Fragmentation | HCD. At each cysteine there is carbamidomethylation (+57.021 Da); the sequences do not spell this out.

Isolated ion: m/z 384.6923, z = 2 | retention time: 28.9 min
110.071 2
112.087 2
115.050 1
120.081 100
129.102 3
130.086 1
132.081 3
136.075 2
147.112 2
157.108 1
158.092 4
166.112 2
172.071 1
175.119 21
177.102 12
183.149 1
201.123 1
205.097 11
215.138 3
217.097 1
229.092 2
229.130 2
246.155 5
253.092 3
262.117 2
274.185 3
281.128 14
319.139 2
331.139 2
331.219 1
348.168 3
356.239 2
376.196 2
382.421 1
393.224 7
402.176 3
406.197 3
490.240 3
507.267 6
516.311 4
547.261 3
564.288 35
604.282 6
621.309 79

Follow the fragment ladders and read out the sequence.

In neutral form, the 2+ precursor at m/z 384.6923 has a mass of 767.370 Da.

Here is the y series, read from the C-terminus and starting from water plus a proton (19.018):
y1 175.119: +156.101 = R
y2 246.155: +71.036 = A
y3 393.224: +147.069 = F
y4 507.267: +114.043 = N
y5 564.288: +57.021 = G
y6 621.309: +57.021 = G
What is left from the last y ion to MH+: 147.07 = F

b ladder, read from the N-terminal end, beginning with a proton (1.007):
b2 205.097: +204.090 = possibly F + G (order not shown)
b3 262.117: +57.020 = G

Peptide match FGGNFAR; calc. mass 767.371 Da.

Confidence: 0.99
Peak assignments: 112.087: Imm-R-NH3, 115.050: GG internal, 120.081: Imm-F, 157.108: y1-H2O, 158.092: y1-NH3, 172.071: GN internal, 175.119: y1, 177.102: a2, 205.097: b2, 229.092: GGN internal, 229.130: y2-NH3, 246.155: y2, 262.117: b3, 319.139: GNF internal, 376.196: y3-NH3, 393.224: y3, 490.240: y4-NH3, 507.267: y4, 547.261: y5-NH3, 564.288: y5, 604.282: y6-NH3, 621.309: y6